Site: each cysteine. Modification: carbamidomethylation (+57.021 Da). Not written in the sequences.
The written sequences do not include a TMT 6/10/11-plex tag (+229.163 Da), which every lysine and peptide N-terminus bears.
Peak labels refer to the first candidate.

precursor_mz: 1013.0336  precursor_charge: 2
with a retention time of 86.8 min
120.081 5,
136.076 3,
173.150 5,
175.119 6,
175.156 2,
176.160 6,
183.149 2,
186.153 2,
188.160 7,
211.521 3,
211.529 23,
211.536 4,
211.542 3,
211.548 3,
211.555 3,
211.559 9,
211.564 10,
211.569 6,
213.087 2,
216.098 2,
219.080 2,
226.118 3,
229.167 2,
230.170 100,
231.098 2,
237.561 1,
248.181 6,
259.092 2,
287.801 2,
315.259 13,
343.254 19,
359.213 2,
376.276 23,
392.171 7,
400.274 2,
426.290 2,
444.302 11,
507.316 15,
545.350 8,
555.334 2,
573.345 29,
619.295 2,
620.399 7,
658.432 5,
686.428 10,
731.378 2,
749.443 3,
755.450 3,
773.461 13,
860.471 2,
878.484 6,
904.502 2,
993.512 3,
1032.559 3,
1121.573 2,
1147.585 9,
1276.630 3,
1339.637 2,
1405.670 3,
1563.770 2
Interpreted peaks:
- TE-H2O internal, 213.09
- SM internal, 219.08
- tag ion, 230.17
- TE internal, 231.10
- EE internal, 259.09
- a1+, 315.26
- b1+, 343.25
- y1+, 376.28
- b2-H2O+, 426.29
- b2+, 444.30
- y2+, 507.32
- a3+, 545.35
- b3-H2O+, 555.33
- b3+, 573.35
- y3+, 620.40
- a4+, 658.43
- b4+, 686.43
- y4+, 749.44
- b5-H2O+, 755.45
- b5+, 773.46
- y5-H2O+, 860.47
- y5+, 878.48
- b6+, 904.50
- y6+, 993.51
- b7+, 1032.56
- y7+, 1121.57
- b8+, 1147.59
- b9+, 1276.63
- y9+, 1339.64
- b10+, 1405.67
- y11-H2O+, 1563.77
Putative IDs:
  LTELSMQDEELMK	very strong
Molecular formula: C81[13C]8H151N17[15N]2O29S2
Theoretical neutral mass: 2024.0576 Da
Precursor mass error: -2.4 ppm
Share of listed intensity explained: 70%
Cleavages seen: 12 of 12
Protein: Mitochondrial import inner membrane translocase subunit Tim10 (Timm10, P62073)

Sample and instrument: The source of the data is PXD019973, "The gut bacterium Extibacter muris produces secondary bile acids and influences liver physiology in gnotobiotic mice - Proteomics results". Biological source: Mus musculus. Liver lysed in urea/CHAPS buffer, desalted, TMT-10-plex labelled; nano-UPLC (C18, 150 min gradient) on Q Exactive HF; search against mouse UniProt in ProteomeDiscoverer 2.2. Sample conditions: material: liver. The digestion used trypsin. Measured on Q Exactive HF.